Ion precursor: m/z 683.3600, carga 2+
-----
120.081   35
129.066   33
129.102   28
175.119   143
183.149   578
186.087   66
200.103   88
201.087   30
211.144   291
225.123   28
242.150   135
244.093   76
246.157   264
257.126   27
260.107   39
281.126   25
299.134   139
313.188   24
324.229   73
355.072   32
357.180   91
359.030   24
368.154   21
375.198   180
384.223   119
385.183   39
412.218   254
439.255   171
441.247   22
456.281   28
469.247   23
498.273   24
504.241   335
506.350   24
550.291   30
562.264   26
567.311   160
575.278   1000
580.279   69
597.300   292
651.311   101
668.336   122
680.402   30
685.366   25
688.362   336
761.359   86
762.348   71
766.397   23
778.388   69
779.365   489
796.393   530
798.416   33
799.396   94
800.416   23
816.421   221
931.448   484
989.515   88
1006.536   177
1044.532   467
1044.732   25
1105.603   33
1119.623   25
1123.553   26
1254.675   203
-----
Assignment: [Gln->pyro-Glu]-QPIIDQLAEEAR
Est. probability: 90%
Competing matches: none found
Modified residues: cyclisation to pyroglutamate on the N-terminus; Calculated mass: 1364.6936 Da; Explained intensity: 61%; Backbone bonds with an ion: 10 of 11; Source protein: Poly(U)-binding-splicing factor PUF60 (PUF60, Q9UHX1); Observed mass: 1364.705 Da; Residues the ladder does not order: P2-I3
Labelled peaks:
-----
120.081   35 ?
129.066   33 ?
129.102   28 ?
175.119   143 y1
183.149   578 internal-PI-CO
186.087   66 ?
200.103   88 ?
201.087   30 internal-AE
211.144   291 internal-PI
225.123   28 ?
242.150   135 internal-QL
244.093   76 internal-DQ
246.157   264 y2
257.126   27 ?
260.107   39 ?
281.126   25 ?
299.134   139 ?
313.188   24 internal-QLA
324.229   73 internal-PII
355.072   32 ?
357.180   91 internal-IDQ
359.030   24 ?
368.154   21 ?
375.198   180 y3
384.223   119 ?
385.183   39 ?
412.218   254 ?
439.255   171 internal-PIID
441.247   22 ?
456.281   28 ?
469.247   23 ?
498.273   24 ?
504.241   335 y4
506.350   24 ?
550.291   30 b5
562.264   26 ?
567.311   160 internal-PIIDQ
575.278   1000 y5
580.279   69 ?
597.300   292 ?
651.311   101 ?
668.336   122 ?
680.402   30 internal-PIIDQL
685.366   25 ?
688.362   336 y6
761.359   86 ?
762.348   71 ?
766.397   23 ?
778.388   69 ?
779.365   489 ?
796.393   530 ?
798.416   33 y7-H2O
799.396   94 y7-NH3
800.416   23 ?
816.421   221 y7
931.448   484 y8
989.515   88 ?
1006.536   177 ?
1044.532   467 y9
1044.732   25 ?
1105.603   33 ?
1119.623   25 ?
1123.553   26 ?
1254.675   203 y11
-----

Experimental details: Taxon: Homo sapiens. Fragmentation by HCD.